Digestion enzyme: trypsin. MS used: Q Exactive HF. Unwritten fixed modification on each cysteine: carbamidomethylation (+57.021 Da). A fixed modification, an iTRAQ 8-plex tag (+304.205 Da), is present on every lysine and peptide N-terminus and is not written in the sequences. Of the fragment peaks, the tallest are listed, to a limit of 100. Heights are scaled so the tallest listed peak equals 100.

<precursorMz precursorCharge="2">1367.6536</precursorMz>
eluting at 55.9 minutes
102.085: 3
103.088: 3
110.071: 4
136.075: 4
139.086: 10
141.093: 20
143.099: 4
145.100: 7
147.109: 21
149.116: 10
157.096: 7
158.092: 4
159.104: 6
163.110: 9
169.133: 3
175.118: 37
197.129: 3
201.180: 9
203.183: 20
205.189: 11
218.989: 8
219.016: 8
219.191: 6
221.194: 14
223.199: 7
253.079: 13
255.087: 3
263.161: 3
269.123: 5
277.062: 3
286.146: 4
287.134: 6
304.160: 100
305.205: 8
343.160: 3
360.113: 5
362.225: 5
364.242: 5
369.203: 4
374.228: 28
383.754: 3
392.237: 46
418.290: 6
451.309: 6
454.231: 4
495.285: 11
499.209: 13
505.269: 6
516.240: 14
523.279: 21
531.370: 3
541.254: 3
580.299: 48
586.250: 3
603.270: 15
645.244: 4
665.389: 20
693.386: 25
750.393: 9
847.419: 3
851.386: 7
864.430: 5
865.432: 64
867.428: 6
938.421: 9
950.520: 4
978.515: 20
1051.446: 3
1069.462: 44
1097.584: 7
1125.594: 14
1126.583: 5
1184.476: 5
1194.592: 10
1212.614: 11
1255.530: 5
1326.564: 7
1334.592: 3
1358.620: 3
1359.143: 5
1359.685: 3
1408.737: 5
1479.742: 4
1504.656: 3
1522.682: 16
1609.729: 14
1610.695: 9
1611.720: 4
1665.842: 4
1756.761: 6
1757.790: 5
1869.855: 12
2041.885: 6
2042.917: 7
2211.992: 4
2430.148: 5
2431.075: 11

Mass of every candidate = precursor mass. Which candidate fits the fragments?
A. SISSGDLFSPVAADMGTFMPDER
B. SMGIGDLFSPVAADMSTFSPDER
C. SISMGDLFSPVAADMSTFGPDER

Result: B, SMGIGDLFSPVAADMSTFSPDER. The b and y ions that match come to 4 for A, 26 for B and 4 for C.

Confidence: 99%
Assigned peaks:
mz,ion
158.092,y1-NH3
169.133,internal-PV-CO
175.118,y1
197.129,internal-PV
286.146,y2-H2O
287.134,y2-NH3
304.160,y2
343.160,internal-GIGD
364.242,a1
392.237,b1
495.285,a2
499.209,y4-NH3
505.269,b2-H2O
516.240,y4
523.279,b2
580.299,b3
586.250,y5-NH3
603.270,y5
665.389,a4
693.386,b4
750.393,b5
847.419,b6-H2O
851.386,y7
865.432,b6
938.421,y8
950.520,a7
978.515,b7
1051.446,y9-H2O
1069.462,y9
1097.584,a8
1125.594,b8
1184.476,y10
1194.592,b9-H2O
1212.614,b9
1255.530,y11
1326.564,y12
1358.620,prec-H2O++
1359.143,prec-NH3++
1408.737,b11
1504.656,y14-H2O
1522.682,y14
1609.729,y15
1665.842,b14
1756.761,y16
1869.855,y17
2041.885,y19
2211.992,y21